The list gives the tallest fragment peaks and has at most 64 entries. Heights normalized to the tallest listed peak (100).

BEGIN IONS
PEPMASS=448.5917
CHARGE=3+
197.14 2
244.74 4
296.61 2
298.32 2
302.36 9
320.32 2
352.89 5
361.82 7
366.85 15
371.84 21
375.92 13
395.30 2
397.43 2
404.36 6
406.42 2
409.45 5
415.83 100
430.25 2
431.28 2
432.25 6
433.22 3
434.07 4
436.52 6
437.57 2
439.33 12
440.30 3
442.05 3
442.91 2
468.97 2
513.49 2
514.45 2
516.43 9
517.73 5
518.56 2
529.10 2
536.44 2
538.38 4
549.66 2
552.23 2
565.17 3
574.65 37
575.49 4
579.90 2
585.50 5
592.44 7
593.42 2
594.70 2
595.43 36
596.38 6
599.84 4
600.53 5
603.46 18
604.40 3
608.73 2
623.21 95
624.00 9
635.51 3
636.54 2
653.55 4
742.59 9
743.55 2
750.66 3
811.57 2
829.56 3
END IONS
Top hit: VPIEITVGEMKK
P(correct): 99%
Mods: none | Calculated monoisotopic mass: 1342.7530 Da | Bonds covered: 6 of 11 | Precursor neutral mass: 1342.753 Da
Fragment ions:
y5 592.44
y9++ 517.73
y10++ 574.65
y11++ 623.21
y11+++ 415.83
b4 439.33
b6 653.55
b4 isotope 440.30
y5 isotope 593.42

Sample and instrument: Organism(s): Selaginella moellendorffii. Recorded for this sample: run type: fraction series; material: green tissue; extract: native protein extract, size exclusion chromatography; fraction: SEC fraction 26. The protease here was trypsin. Measurements were performed with Orbitrap Fusion Lumos as the instrument. The fragment scans are low resolution (about ±0.5 m/z).